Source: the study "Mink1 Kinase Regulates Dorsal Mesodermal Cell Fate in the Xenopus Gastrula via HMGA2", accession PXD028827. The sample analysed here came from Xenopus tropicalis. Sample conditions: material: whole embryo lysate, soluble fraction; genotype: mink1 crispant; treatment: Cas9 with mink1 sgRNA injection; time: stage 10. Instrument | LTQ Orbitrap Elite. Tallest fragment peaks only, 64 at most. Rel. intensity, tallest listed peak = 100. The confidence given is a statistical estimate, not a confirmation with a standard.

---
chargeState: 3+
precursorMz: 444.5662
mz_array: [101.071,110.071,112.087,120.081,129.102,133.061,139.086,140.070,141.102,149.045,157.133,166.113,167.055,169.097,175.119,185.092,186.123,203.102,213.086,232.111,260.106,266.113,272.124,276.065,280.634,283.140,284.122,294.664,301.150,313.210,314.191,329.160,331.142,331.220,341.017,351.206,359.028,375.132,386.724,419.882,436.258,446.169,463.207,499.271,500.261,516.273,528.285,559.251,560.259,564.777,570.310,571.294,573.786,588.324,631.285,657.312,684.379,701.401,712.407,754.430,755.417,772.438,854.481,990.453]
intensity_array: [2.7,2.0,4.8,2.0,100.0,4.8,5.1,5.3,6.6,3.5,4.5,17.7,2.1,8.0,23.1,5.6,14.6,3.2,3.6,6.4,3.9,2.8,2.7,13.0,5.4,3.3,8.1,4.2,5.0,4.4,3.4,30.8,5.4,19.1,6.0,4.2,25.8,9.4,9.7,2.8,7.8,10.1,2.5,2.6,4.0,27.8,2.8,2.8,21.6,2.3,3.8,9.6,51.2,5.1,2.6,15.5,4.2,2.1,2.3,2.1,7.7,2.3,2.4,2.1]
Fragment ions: 112.09 = imm R-NH3 | 166.11 = y2^2 | 169.10 = b2-NH3 | 175.12 = y1 | 186.12 = b2 | 232.11 = internal C(cam)V-CO | 260.11 = internal C(cam)V | 276.07 = internal DC(cam) | 283.14 = b3-H2O | 284.12 = b3-NH3 | 294.66 = y5^2 | 301.15 = b3 | 313.21 = y2-H2O | 314.19 = y2-NH3 | 331.14 = internal C(cam)VA | 331.22 = y2 | 351.21 = y6^2 | 375.13 = internal DC(cam)V | 386.72 = y7^2 | 436.26 = y8^2 | 446.17 = internal DC(cam)VA | 499.27 = y4-H2O | 500.26 = y4-NH3 | 516.27 = y9^2 | 564.78 = y10-H2O^2 | 570.31 = y5-H2O | 571.29 = y5-NH3 | 573.79 = y10^2 | 588.32 = y5 | 631.29 = b6 | 684.38 = y6-NH3 | 701.40 = y6 | 754.43 = y7-H2O | 755.42 = y7-NH3 | 772.44 = y7 | 854.48 = y8-NH3
Best hit: GKDC(cam)VAIAADRR - confident, 99%
Mods: carbamidomethylation on C4
Calculated mass: 1330.6776 Da
Precursor mass error: -0.6 ppm
Matched intensity: 53%
Observed mass: 1330.677 Da
Stretches of unproven order: G1-K2, A8-D10